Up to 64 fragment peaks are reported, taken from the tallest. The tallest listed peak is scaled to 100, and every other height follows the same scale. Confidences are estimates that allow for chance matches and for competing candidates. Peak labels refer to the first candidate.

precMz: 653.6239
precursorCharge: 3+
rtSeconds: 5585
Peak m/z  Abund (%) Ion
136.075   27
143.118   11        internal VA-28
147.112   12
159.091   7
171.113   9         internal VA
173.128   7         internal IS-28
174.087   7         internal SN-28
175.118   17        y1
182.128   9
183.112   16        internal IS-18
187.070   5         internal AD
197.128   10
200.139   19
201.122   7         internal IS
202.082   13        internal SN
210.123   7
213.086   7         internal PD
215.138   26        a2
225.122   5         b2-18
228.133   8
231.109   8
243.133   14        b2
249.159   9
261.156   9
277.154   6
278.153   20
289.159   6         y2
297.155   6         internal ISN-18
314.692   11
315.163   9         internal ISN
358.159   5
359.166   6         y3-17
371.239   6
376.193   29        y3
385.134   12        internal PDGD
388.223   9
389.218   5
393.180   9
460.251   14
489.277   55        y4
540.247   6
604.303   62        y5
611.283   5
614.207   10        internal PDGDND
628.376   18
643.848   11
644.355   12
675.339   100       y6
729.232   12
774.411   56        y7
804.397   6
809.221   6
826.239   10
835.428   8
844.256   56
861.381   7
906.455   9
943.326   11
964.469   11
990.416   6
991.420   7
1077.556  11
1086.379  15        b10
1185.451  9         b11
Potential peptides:
* ELPDGDNDDDVVADISNR (99%)
Modified residues: none
Formula: C78H123N23O36
Precursor error: -0.1 ppm
Precursor neutral mass: 1957.850 Da

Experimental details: The biological source of the sample is Mus musculus. Sample details: strain: Pkd1 flox/flox; Pax8rtTA; TetOCre; material: primary kidney cell culture; extract: anti-Anks3 immunoprecipitate, 75 kDa gel band. Peptides were produced with trypsin as the protease. Spectra from Q Exactive Plus.